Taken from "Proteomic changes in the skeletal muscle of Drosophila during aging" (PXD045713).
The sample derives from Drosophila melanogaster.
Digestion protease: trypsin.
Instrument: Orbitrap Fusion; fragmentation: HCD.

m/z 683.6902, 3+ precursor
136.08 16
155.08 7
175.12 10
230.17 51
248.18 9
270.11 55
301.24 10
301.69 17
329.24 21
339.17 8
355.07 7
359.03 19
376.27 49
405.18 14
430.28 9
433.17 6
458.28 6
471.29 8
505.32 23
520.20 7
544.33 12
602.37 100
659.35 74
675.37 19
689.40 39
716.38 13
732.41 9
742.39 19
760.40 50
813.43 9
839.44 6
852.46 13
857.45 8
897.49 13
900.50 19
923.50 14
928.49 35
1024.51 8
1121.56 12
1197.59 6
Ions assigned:
376.27 → y_1 +K(+229.16)
505.32 → y_2 +E
602.37 → y_3 +P
301.69 → y_3 2+
689.40 → y_4 +S
852.46 → y_5 +Y
1024.51 → y_7 +GD
1121.56 → y_8 +P
329.24 → b_1 +(+229.16)-V
430.28 → b_2 +T
544.33 → b_3 +N
659.35 → b_4 +D
760.40 → b_5 +T
857.45 → b_6 +P
928.49 → b_7 +A
1197.59 → b_10 +PGD
742.39 → b_5-H2O
839.44 → b_6-H2O
301.24 → a_1
732.41 → a_5
900.50 → a_7
155.08 → internal PG
270.11 → internal PGD
433.17 → internal PGDY
520.20 → internal PGDYS
136.08 → Imm-Y
230.17 → tag ion
Candidates, best first:
1. (+229.16)-VTNDTPAPGDYSPEK(+229.16): near certain
Formula: C84[13C]8H143N19[15N]2O31; Explained intensity: 82%; Cleavages seen: 13 of 14